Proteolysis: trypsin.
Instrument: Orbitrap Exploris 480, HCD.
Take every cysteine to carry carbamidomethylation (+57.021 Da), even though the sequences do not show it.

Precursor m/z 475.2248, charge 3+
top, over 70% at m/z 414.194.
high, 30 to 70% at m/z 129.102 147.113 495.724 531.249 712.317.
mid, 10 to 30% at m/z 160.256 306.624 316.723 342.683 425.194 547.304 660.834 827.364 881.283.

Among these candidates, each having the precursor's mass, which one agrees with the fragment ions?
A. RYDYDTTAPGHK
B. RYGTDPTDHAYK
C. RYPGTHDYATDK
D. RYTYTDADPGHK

Choose C, RYPGTHDYATDK. b and y ions with a match: 1 for A, 1 for B, 7 for C and 1 for D.

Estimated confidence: 0.99
Ion assignments: 414.194 = b7^2+ | 147.113 = y1 | 129.102 = y1-H2O | 495.724 = b8^2+ | 712.317 = y6 | 531.249 = b9^2+ | 425.194 = y7^2+ | 827.364 = b7